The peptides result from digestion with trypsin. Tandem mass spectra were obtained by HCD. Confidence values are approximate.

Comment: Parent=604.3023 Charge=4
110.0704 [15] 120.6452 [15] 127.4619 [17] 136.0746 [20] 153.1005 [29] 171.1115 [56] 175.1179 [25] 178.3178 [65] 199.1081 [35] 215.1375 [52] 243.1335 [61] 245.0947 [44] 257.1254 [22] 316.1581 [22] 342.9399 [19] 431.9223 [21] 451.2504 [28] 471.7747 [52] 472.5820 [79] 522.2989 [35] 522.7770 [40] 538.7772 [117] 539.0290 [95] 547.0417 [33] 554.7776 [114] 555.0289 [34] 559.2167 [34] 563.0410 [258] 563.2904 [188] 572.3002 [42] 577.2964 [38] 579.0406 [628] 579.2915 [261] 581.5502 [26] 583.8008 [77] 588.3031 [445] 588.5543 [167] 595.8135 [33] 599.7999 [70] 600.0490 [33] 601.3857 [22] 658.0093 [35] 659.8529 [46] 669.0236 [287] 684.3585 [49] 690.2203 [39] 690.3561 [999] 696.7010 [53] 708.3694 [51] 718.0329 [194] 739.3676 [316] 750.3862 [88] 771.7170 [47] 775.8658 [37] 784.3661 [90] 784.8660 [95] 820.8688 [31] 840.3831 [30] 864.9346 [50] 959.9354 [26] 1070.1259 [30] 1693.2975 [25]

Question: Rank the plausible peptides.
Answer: TPM[+15.9949]PSRPESPGAM[+15.9949]TPSINSLRR [firm]

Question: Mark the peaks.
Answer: {"a2+": 171.1115, "y1+": 175.1179, "b2+": 199.1081, "y8++": 471.7747, "y13+++": 472.5820, "y9++": 522.2989, "y20++++": 554.7776, "y20++++ 13C": 555.0289, "y21++++": 579.0406, "y21++++ 13C": 579.2915, "parent-CH4SO++++": 588.3031, "parent-CH4SO++++ 13C": 588.5543, "y10++": 595.8135, "parent-H2O++++": 599.7999, "parent-NH3++++": 600.0490, "y18+++": 658.0093, "y12++": 659.8529, "y19+++": 690.3561, "y13++": 708.3694, "y20+++": 739.3676, "y21+++": 771.7170, "y16++": 864.9346}